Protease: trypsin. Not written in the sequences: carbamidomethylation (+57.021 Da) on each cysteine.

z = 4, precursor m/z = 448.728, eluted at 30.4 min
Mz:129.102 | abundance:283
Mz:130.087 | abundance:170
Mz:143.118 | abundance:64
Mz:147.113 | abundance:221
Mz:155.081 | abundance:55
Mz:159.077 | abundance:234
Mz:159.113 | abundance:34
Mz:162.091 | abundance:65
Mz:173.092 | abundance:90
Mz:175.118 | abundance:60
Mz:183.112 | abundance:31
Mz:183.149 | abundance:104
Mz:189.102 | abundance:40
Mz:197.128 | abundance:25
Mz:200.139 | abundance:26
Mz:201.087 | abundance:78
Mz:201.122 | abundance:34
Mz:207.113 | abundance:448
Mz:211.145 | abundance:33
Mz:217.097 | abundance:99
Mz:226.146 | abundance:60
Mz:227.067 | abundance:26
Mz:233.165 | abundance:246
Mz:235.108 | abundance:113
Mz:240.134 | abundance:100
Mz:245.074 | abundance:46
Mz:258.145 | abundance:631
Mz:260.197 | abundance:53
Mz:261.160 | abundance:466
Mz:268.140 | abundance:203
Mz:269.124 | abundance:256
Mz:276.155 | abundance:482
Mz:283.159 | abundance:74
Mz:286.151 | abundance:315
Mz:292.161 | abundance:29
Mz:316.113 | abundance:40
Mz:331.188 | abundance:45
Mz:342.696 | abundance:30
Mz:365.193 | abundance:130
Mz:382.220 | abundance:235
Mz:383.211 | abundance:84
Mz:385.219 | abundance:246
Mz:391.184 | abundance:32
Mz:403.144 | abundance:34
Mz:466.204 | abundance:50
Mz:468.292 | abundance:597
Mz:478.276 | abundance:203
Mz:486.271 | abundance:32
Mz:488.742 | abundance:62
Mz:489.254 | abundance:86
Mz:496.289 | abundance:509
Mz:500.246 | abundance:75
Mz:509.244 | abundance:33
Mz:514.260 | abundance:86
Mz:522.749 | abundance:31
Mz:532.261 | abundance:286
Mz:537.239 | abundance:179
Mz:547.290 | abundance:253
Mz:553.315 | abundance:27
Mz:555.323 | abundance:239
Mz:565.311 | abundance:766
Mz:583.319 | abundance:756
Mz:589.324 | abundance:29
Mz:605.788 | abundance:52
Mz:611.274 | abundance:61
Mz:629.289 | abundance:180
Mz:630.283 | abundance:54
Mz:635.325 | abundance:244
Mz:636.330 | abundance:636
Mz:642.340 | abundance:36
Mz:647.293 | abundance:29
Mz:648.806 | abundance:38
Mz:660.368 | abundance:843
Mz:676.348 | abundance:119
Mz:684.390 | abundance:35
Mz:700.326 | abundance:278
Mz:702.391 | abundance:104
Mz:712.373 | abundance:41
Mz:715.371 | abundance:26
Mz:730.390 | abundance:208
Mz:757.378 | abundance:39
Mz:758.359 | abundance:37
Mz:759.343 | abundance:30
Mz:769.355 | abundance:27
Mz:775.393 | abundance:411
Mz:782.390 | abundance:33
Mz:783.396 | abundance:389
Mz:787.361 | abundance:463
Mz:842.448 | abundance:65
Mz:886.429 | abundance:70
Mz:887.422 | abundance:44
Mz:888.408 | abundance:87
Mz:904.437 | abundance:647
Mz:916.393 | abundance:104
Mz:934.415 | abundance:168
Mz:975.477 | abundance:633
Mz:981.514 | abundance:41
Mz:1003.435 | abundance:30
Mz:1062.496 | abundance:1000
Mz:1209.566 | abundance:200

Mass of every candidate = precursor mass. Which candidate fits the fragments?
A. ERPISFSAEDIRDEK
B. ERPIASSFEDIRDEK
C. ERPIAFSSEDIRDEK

A fits best.

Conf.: 99%
Marked peaks: {"147.113": "y1", "276.155": "y2", "391.184": "y3", "547.290": "y4", "660.368": "y5", "775.393": "y6", "904.437": "y7", "975.477": "y8", "1062.496": "y9", "1209.566": "y10", "648.806": "y11^2+", "286.151": "b2", "383.211": "b3", "496.289": "b4", "583.319": "b5", "292.161": "b5^2+", "730.390": "b6", "509.244": "b9^2+", "129.102": "y1-H2O", "130.087": "y1-NH3", "258.145": "y2-H2O", "757.378": "y6-H2O", "758.359": "y6-NH3", "886.429": "y7-H2O", "887.422": "y7-NH3", "522.749": "y9-H2O^2+", "268.140": "b2-H2O", "269.124": "b2-NH3", "365.193": "b3-H2O", "478.276": "b4-H2O", "240.134": "b4-NH3^2+", "565.311": "b5-H2O", "283.159": "b5-H2O^2+", "712.373": "b6-H2O", "500.246": "b9-H2O^2+", "468.292": "a4", "555.323": "a5", "702.391": "a6", "159.077": "int. SA", "173.092": "int. AE-CO", "183.112": "int. IS-H2O", "183.149": "int. PI-CO", "201.087": "int. AE", "201.122": "int. IS", "207.113": "int. SF-CO", "211.145": "int. PI", "217.097": "int. SF-H2O", "227.067": "int. ED-H2O", "235.108": "int. SF", "245.074": "int. ED", "316.113": "int. AED", "385.219": "int. DIR", "403.144": "int. SAED", "514.260": "int. EDIR"}